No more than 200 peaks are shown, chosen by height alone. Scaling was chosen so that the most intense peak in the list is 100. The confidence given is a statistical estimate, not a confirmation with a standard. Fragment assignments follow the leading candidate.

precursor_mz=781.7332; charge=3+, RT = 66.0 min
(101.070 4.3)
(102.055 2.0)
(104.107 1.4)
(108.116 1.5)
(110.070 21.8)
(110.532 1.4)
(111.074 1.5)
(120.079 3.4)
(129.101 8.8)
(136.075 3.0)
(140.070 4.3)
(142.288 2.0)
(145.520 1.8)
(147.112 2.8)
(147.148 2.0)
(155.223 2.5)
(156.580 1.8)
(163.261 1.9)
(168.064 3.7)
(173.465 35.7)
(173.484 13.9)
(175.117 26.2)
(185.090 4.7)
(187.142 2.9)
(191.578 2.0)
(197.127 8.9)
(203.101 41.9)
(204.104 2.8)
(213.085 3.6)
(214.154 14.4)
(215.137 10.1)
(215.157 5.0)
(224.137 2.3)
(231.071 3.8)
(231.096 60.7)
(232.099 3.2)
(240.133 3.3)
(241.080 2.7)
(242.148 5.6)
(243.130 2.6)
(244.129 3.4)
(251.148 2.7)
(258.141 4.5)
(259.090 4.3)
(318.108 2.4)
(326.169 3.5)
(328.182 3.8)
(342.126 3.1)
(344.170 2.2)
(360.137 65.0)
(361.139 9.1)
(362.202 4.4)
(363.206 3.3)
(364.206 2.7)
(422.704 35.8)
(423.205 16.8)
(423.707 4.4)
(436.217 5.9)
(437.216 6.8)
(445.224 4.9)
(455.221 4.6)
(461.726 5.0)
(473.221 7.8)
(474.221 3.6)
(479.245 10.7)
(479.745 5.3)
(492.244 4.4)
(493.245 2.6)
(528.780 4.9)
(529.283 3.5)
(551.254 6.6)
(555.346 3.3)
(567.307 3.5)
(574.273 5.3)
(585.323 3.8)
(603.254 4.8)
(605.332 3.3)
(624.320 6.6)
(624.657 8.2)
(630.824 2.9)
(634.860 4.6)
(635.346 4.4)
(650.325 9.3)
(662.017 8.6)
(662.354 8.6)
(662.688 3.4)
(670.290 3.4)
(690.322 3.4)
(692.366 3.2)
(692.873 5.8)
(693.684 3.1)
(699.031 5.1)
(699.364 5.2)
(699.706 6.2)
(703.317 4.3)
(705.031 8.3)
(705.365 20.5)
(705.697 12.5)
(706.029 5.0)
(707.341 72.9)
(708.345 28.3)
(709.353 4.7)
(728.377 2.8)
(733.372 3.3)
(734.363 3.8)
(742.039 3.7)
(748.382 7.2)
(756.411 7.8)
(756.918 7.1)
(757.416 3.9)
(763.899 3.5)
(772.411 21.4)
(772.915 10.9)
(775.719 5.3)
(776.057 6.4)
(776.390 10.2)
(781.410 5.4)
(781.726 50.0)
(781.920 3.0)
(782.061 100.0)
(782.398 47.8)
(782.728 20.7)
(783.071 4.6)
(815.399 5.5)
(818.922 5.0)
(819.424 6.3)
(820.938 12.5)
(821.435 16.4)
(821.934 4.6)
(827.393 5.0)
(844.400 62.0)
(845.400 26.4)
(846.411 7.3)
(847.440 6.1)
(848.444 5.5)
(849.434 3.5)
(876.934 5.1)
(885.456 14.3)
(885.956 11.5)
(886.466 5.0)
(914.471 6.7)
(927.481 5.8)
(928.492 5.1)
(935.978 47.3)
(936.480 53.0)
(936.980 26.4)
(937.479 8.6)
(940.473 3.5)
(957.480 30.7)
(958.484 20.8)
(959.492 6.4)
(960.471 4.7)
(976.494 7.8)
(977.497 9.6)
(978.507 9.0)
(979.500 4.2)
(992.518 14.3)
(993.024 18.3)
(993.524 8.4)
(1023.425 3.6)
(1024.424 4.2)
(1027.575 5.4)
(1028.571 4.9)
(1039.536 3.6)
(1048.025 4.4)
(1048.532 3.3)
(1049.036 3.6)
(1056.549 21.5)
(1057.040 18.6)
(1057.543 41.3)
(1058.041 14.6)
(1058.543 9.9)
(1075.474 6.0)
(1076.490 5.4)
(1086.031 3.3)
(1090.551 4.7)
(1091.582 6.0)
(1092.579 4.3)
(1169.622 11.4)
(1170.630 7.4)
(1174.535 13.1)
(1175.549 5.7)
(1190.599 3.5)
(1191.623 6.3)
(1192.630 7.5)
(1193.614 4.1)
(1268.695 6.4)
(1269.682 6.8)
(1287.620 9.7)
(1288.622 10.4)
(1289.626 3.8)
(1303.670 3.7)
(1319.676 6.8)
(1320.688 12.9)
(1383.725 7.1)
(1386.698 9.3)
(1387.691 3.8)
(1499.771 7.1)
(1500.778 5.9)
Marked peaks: 175.117 y1 +R, 437.216 y3 +FD, 551.254 y4 +N, 650.325 y5 +V, 707.341 y6 +G, 844.400 y7 +H, 422.704 y7^2+, 957.480 y8 +L, 479.245 y8^2+, 1056.549 y9 +V, 528.780 y9^2+, 1169.622 y10 +L, 585.323 y10^2+, 1268.695 y11 +V, 634.860 y11^2+, 1383.725 y12 +D, 692.366 y12^2+, 756.411 y13^2+ +K, 820.938 y14^2+ +E, 885.456 y15^2+ +E, 935.978 y16^2+ +T, 992.518 y17^2+ +I, 662.017 y17^3+, 705.031 y18^3+ +E, 231.096 b2 +TE, 360.137 b3 +E, 473.221 b4 +I, 574.273 b5 +T, 703.317 b6 +E, 1075.474 b9 +EKD, 1174.535 b10 +V, 1287.620 b11 +L, 1386.698 b12 +V, 1499.771 b13 +L, 818.922 b14^2+ +H, 847.440 b15^2+ +G, 690.322 y6-NH3, 940.473 y8-NH3, 1039.536 y9-NH3, 876.934 y15-NH3^2+, 927.481 y16-NH3^2+, 1048.025 y18-H2O^2+, 213.085 b2-H2O, 342.126 b3-H2O, 203.101 a2, 445.224 a4, 775.719 precursor-H2O^3+, 781.726 precursor^3+, 187.142 internal-IT-CO, 197.127 internal-IT-H2O, 215.137 internal-IT, 240.133 internal-EK-H2O, 241.080 internal-EE-H2O, 243.130 internal-EI, 244.129 internal-KD, 251.148 internal-LH, 258.141 internal-EK, 259.090 internal-EE, 328.182 internal-DVL, 102.055 E immonium, 110.070 H immonium, 120.079 F immonium, 111.074 H immonium 13C, 204.104 a2 13C, 232.099 b2 13C, 361.139 b3 13C, 423.205 y7^2+ 13C, 423.707 y7^2+ 13C2, 474.221 b4 13C, 479.745 y8^2+ 13C, 529.283 y9^2+ 13C, 662.354 y17^3+ 13C, 662.688 y17^3+ 13C2, 705.365 y18^3+ 13C, 705.697 y18^3+ 13C2, 706.029 y18^3+ 13C3, 708.345 y6 13C, 709.353 y6 13C2, 756.918 y13^2+ 13C, 757.416 y13^2+ 13C2, 776.057 precursor-H2O^3+ 13C, 776.390 precursor-H2O^3+ 13C2, 782.061 precursor^3+ 13C, 782.398 precursor^3+ 13C2, 782.728 precursor^3+ 13C3, 819.424 b14^2+ 13C, 821.435 y14^2+ 13C, 821.934 y14^2+ 13C2, 845.400 y7 13C, 885.956 y15^2+ 13C, 886.466 y15^2+ 13C2, 936.480 y16^2+ 13C, 936.980 y16^2+ 13C2, 937.479 y16^2+ 13C3, 958.484 y8 13C, 959.492 y8 13C2, 993.024 y17^2+ 13C, 993.524 y17^2+ 13C2, 1048.532 y18-H2O^2+ 13C, 1049.036 y18-H2O^2+ 13C2, 1170.630 y10 13C, 1175.549 b10 13C, 1288.622 b11 13C, 1289.626 b11 13C2, 1387.691 b12 13C, 1500.778 b13 13C
Putative IDs: {"TEEITEEKDVLVLHGVNFDR": 0.99}
PTMs: none; Calculated monoisotopic mass: 2342.1754 Da; Mass error: +1.0 ppm; Bonds covered: 17 of 19; Protein: Protein disulfide-isomerase (H4Q32_005533, A0ABQ8N100); Neutral mass: 2342.178 Da; Order taken from the database: T1-E2, F18-D19

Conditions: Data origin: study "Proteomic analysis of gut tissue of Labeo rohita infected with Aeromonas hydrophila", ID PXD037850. Sampled organism(s): Labeo rohita. The sample: material: intestine tissue; treatment: vehicle (PBS injection); time: 48 hours post infection. Digest: trypsin. Spectra were recorded on Orbitrap Fusion using HCD fragmentation.